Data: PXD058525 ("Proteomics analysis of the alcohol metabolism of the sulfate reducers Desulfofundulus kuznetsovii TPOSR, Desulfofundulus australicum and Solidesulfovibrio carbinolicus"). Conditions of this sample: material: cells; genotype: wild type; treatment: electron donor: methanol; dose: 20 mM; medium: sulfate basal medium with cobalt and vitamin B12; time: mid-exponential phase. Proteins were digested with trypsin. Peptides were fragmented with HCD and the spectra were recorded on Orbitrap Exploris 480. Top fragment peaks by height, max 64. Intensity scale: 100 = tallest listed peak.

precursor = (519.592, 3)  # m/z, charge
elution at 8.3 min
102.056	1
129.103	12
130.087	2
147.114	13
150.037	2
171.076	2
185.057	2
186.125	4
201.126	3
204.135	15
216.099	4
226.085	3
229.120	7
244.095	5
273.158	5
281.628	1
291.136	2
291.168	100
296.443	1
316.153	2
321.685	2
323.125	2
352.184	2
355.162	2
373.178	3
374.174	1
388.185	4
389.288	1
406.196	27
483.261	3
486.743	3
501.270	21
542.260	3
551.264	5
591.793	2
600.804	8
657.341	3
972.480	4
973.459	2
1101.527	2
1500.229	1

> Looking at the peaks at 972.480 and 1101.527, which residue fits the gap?
Observed 129.047, residue mass 129.043, matched to glutamate (E).

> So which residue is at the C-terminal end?
K = lysine.

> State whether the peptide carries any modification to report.
No modification to report.

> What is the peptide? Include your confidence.
* NEIVENTDTHEKK 0.99

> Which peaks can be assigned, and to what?
147.114 -> y1, 321.685 -> y5^2, 972.480 -> y8, 486.743 -> y8^2, 1101.527 -> y9, 551.264 -> y9^2, 600.804 -> y10^2, 657.341 -> y11^2, 244.095 -> b2, 129.103 -> y1-H2O, 130.087 -> y1-NH3, 542.260 -> y9-H2O^2, 591.793 -> y10-H2O^2, 226.085 -> b2-H2O, 216.099 -> a2, 102.056 -> imm E

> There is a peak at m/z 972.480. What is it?
The ion y8 accounts for m/z 972.480: the last 8 residues (NTDTHEKK), charge 1+.

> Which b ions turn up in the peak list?
b2.